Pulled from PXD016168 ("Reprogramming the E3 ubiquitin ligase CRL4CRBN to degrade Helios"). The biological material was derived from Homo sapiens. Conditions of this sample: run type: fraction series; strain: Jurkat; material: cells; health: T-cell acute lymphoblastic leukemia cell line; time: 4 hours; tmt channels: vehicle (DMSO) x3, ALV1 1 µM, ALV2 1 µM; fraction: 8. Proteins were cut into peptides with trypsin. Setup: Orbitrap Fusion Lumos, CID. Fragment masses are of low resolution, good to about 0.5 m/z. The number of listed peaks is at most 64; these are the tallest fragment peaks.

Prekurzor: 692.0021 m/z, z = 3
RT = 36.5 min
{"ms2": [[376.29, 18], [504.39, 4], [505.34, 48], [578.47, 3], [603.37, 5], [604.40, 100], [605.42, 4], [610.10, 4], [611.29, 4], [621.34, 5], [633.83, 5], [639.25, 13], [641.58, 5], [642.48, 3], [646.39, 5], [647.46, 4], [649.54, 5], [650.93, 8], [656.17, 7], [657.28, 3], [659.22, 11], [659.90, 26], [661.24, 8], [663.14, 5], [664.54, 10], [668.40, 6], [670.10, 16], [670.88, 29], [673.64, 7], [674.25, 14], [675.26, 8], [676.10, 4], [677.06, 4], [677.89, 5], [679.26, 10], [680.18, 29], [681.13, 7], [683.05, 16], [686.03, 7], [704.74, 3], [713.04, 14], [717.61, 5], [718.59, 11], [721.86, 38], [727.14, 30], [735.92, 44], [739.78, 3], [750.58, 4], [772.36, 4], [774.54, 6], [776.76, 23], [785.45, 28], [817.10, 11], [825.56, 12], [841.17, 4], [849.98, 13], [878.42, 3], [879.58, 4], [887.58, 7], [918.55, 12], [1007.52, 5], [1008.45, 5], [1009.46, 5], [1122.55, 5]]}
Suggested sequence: NDANC(cam)IHM(ox)VDNGIVEK(tmt), 99%
Chemical formula: C82[13C]4H141N24[15N]O30S2
Error: +1.1 ppm
Bond coverage: 8 of 15
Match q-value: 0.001
From protein: Rap1 GTPase-GDP dissociation stimulator 1 (RAP1GDS1, P52306)
Fragment assignments:
m/z 376.29: y1
m/z 505.34: y2
m/z 604.40: y3
m/z 605.42: y3 isotope
m/z 650.93: b11++
m/z 679.26: b12++
m/z 717.61: y4
m/z 727.14: b13-H2O++
m/z 735.92: b13++
m/z 750.58: y11++
m/z 774.54: y5
m/z 785.45: b14++
m/z 825.56: b7
m/z 849.98: b15++
m/z 887.58: y13++